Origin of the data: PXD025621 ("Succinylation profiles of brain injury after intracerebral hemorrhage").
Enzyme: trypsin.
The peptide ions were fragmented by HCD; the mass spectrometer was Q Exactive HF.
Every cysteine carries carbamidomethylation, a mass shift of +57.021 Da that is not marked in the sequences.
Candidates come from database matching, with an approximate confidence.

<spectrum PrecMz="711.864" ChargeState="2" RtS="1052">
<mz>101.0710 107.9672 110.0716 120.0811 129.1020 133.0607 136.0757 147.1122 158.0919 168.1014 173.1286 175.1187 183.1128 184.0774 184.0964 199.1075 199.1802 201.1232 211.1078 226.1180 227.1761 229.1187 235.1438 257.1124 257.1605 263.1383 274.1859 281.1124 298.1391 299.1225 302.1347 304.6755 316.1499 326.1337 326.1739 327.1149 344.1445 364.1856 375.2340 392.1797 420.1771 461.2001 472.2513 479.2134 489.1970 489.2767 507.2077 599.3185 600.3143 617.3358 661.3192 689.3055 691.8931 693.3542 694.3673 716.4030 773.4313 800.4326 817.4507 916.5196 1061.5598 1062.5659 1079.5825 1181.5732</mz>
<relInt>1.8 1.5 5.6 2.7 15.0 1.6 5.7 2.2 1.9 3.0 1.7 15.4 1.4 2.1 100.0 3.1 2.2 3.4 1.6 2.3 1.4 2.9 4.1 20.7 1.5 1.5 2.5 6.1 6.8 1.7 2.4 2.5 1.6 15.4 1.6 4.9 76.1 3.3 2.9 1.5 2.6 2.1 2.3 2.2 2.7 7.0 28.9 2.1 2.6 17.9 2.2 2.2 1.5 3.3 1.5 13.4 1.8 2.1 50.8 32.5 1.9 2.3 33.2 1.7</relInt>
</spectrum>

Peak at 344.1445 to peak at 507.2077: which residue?
The difference is 163.0632, which corresponds to tyrosine (Y), residue mass 163.0633.

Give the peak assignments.
* 175.12 = y1
* 274.19 = y2
* 375.23 = y3
* 489.28 = y4
* 617.34 = y5
* 716.40 = y6
* 817.45 = y7
* 916.52 = y8
* 1079.58 = y9
* 344.14 = b2
* 507.21 = b3
* 158.09 = y1-NH3
* 257.16 = y2-NH3
* 472.25 = y4-NH3
* 599.32 = y5-H2O
* 600.31 = y5-NH3
* 326.13 = b2-H2O
* 327.11 = b2-NH3
* 489.20 = b3-H2O
* 316.15 = a2
* 479.21 = a3
* 173.13 = int. VT-CO
* 183.11 = int. VT-H2O
* 201.12 = int. VT
* 235.14 = int. YV-CO
* 263.14 = int. YV
* 364.19 = int. YVT
* 392.18 = int. K[Succinyl]Y
* 101.07 = Q immonium
* 136.08 = Y immonium

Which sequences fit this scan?
DK[Succinyl]YVTVQNTVR - very strong

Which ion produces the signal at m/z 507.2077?
The m/z 507.2077 peak is b3, meaning the first 3 residues (DKY), charge 1+.

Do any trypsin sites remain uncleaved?
The peptide contains none.